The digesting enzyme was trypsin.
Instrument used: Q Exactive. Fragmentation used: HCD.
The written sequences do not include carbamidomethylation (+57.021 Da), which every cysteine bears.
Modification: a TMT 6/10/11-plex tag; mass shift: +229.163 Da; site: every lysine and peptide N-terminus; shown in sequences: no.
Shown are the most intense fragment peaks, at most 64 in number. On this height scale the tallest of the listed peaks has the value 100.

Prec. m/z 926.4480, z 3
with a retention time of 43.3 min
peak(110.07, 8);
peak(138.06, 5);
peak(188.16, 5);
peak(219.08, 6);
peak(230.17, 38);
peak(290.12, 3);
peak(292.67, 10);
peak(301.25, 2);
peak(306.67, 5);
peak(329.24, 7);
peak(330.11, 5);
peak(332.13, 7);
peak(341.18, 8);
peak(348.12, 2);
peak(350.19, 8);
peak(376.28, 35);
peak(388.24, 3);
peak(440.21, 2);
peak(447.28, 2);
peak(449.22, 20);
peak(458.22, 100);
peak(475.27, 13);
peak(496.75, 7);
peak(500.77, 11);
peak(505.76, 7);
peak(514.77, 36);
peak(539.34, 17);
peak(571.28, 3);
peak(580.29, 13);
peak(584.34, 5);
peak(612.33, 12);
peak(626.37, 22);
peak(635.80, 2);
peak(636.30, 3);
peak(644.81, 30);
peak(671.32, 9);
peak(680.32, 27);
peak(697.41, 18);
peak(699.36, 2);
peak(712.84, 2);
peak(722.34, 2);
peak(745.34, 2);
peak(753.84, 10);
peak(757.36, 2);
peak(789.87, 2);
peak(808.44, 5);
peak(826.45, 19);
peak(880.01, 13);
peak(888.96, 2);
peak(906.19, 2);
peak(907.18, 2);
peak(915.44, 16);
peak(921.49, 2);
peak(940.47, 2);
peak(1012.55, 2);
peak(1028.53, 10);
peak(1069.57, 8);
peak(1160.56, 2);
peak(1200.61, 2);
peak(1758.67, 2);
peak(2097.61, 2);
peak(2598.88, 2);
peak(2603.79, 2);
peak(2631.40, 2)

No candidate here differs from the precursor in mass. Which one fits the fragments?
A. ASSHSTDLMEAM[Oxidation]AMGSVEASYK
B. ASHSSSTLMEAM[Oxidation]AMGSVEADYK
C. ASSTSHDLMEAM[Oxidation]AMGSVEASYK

Select A (ASSHSTDLMEAM[Oxidation]AMGSVEASYK).

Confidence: 98%
Annotated peaks: 110.07 imm. H, 219.08 internal-AM[Oxidation], 230.17 tag ion, 290.12 internal-AM[Oxidation]A, 306.67 b4^2, 330.11 internal-EAM[Oxidation]-H2O, 332.13 internal-MEA, 341.18 b5-H2O^2, 348.12 internal-EAM[Oxidation], 350.19 b5^2, 376.28 y1, 388.24 b2, 447.28 a3, 449.22 b7-H2O^2, 458.22 b7^2, 475.27 b3, 505.76 b8-H2O^2, 514.77 b8^2, 539.34 y2, 571.28 b9-H2O^2, 580.29 b9^2, 584.34 a4, 612.33 b4, 626.37 y3, 635.80 b10-H2O^2, 636.30 b10-H2O^2 isotope, 644.81 b10^2, 671.32 b11-H2O^2, 680.32 b11^2, 697.41 y4, 699.36 b5, 753.84 b12^2, 808.44 y5-H2O, 826.45 y5, 915.44 b7, 1012.55 y7, 1028.53 b8, 1069.57 y8, 1200.61 y9